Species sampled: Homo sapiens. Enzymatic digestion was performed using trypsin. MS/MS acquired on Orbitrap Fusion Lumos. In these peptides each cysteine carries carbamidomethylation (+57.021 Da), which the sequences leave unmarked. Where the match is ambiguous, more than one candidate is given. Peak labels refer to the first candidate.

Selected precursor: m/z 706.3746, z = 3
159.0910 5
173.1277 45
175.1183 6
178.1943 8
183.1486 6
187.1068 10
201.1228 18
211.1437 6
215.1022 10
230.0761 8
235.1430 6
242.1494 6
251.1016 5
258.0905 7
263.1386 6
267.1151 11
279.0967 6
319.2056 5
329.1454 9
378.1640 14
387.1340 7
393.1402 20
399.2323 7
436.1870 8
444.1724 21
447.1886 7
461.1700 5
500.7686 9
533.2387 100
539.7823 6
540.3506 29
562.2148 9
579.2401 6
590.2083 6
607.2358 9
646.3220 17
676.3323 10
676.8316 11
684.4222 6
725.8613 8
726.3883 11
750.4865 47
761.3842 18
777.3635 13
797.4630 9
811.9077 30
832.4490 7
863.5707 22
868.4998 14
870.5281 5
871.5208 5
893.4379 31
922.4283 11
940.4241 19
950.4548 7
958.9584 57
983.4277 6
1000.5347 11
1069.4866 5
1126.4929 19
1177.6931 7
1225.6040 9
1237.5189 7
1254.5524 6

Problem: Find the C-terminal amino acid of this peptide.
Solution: That is lysine (K).

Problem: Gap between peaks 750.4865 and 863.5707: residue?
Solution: Observed 113.0842, residue mass 113.0841, matched to leucine or isoleucine (L/I).

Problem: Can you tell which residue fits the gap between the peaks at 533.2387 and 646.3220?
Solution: The separation is 113.0833, consistent with leucine or isoleucine (L/I) at residue mass 113.0841.

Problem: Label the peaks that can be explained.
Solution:
ion	m/z
y3 +CEK	436.1870
y4 +P	533.2387
y5 +I	646.3220
y6 +M	777.3635
y7 +Y	940.4241
y9 +GE	1126.4929
y10 +Q	1254.5524
b6	540.3506
b7^2+ +P	319.2056
b8 +L	750.4865
b9 +I	863.5707
b12 +QGE	1177.6931
y10-17	1237.5189
int AIG	242.1494
int PCE	387.1340

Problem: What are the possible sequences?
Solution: KAIGAVPLIQGEYMIPCEK
Match confidence: confident, 99%

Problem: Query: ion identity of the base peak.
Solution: The ion y4 gives the peak at m/z 533.2387; it corresponds to the last 4 residues (PCEK), charge 1+.

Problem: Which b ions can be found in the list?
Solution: b6, b7, b8, b9 and b12.

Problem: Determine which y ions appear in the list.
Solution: y3, y4, y5, y6, y7, y9 and y10.

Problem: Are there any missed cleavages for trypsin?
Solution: It contains 1, located after K1.